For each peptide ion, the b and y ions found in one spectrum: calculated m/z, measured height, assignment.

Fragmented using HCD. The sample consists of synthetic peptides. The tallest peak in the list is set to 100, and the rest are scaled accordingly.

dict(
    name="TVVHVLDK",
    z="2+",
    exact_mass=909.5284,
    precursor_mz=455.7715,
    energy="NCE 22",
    mz=[147.113, 201.123, 262.140, 300.192, 306.179, 355.713, 375.224, 405.248, 437.251, 474.292, 536.319, 611.351, 649.403, 710.420, 764.430, 809.488],
    intensity=[11.2, 65.2, 7.9, 8.3, 4.5, 54.4, 5.7, 8.9, 5.2, 10.7, 6.3, 34.3, 4.6, 100.0, 12.3, 1.8],
    annotation=["y1", "b2", "y2", "b3", "y5²⁺", "y6²⁺", "y3", "y7²⁺", "b4", "y4", "b5", "y5", "b6", "y6", "b7", "y7"]
)

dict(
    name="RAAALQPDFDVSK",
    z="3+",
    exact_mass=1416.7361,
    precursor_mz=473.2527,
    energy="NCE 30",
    mz=[147.113, 234.145, 242.156, 299.183, 333.213, 370.220, 404.198, 448.240, 483.304, 595.309, 611.362, 710.336, 807.388],
    intensity=[3.7, 11.2, 5.9, 5.0, 9.8, 100.0, 24.1, 6.8, 90.0, 17.3, 25.2, 13.3, 67.6],
    annotation=["y1", "y2", "b5²⁺", "b3", "y3", "b4", "y7²⁺", "y4", "b5", "y5", "b6", "y6", "y7"]
)

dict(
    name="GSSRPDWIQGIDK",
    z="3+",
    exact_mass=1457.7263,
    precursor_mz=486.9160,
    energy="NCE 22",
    mz=[145.061, 147.113, 194.601, 243.127, 262.140, 280.656, 300.640, 337.198, 375.224, 388.194, 393.680, 430.237, 432.245, 450.222, 514.251, 536.277, 542.762, 560.304, 600.274, 614.328, 656.818, 657.844, 673.388, 701.360, 786.353, 859.467, 899.437, 1084.517],
    intensity=[11.4, 7.3, 1.3, 2.0, 8.8, 12.0, 0.8, 10.8, 3.6, 5.8, 24.2, 9.3, 52.6, 37.9, 12.8, 3.3, 2.0, 100.0, 11.1, 4.1, 0.8, 61.2, 20.0, 2.0, 63.9, 1.7, 14.4, 1.0],
    annotation=["b2", "y1", "b4²⁺", "b5²⁺", "y2", "y5²⁺", "b6²⁺", "y6²⁺", "y3", "b4", "b7²⁺", "y7²⁺", "y4", "b8²⁺", "b9²⁺", "y9²⁺", "b10²⁺", "y5", "b6", "y10²⁺", "b12²⁺", "y11²⁺", "y6", "y12²⁺", "b7", "y7", "b8", "b10"]
)

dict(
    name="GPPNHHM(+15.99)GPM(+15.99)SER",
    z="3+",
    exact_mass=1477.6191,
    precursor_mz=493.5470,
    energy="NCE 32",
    mz=[155.081, 175.119, 488.702, 557.232, 588.240, 614.253, 662.780, 692.303],
    intensity=[29.9, 11.5, 4.9, 14.2, 4.2, 8.2, 100.0, 18.0],
    annotation=["b2", "y1", "y8²⁺", "y9²⁺", "b11²⁺", "y10²⁺", "y11²⁺", "y6"]
)

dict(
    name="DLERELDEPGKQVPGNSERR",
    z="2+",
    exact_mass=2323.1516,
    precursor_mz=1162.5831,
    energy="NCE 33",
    mz=[175.119, 331.220, 358.161, 514.262, 547.295, 643.305, 662.858, 718.359, 727.379, 756.389, 815.412, 871.416, 905.956, 984.006, 1000.458, 1075.527, 1105.070, 1154.532, 1170.634, 1282.627, 1324.708, 1453.751, 1509.754],
    intensity=[69.0, 10.7, 2.0, 6.9, 3.4, 4.2, 3.3, 3.7, 7.7, 10.9, 4.7, 100.0, 4.3, 10.9, 22.2, 30.9, 30.1, 55.9, 1.8, 1.8, 8.2, 10.5, 1.5],
    annotation=["y1", "y2", "b3", "b4", "y4", "b5", "y12²⁺", "y6", "y13²⁺", "b6", "y7", "b7", "y16²⁺", "y17²⁺", "b8", "b19²⁺", "y19²⁺", "b10", "y10", "b11", "y12", "y13", "b13"]
)

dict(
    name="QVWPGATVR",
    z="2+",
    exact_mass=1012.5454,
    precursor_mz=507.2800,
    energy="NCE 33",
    mz=[175.119, 228.134, 274.187, 300.677, 375.235, 393.716, 414.214, 446.272, 503.294, 600.346, 786.426, 885.494],
    intensity=[5.7, 15.3, 1.3, 22.9, 2.5, 2.1, 3.9, 4.3, 17.2, 100.0, 52.7, 2.7],
    annotation=["y1", "b2", "y2", "y6²⁺", "y3", "y7²⁺", "b3", "y4", "y5", "y6", "y7", "y8"]
)

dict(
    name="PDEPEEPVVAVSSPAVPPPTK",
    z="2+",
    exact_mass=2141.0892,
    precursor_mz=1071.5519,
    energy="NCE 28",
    mz=[147.113, 213.087, 342.130, 345.213, 439.182, 442.266, 539.319, 568.225, 638.387, 697.268, 794.320, 806.477, 900.991, 980.541, 992.457, 1063.494, 1079.609, 1150.647, 1162.563, 1249.715, 1336.627, 1445.836, 1504.717, 1574.879, 1603.785, 1800.974],
    intensity=[1.4, 3.5, 14.0, 3.0, 3.4, 14.6, 100.0, 8.2, 1.8, 34.6, 1.9, 5.3, 8.4, 9.9, 7.8, 12.5, 6.5, 16.9, 5.8, 6.8, 2.5, 26.7, 2.1, 2.2, 10.2, 2.1],
    annotation=["y1", "b2", "b3", "y3", "b4", "y4", "y5", "b5", "y6", "b6", "b7", "y8", "y18²⁺", "y10", "b9", "b10", "y11", "y12", "b11", "y13", "b13", "y15", "b15", "y16", "b16", "y18"]
)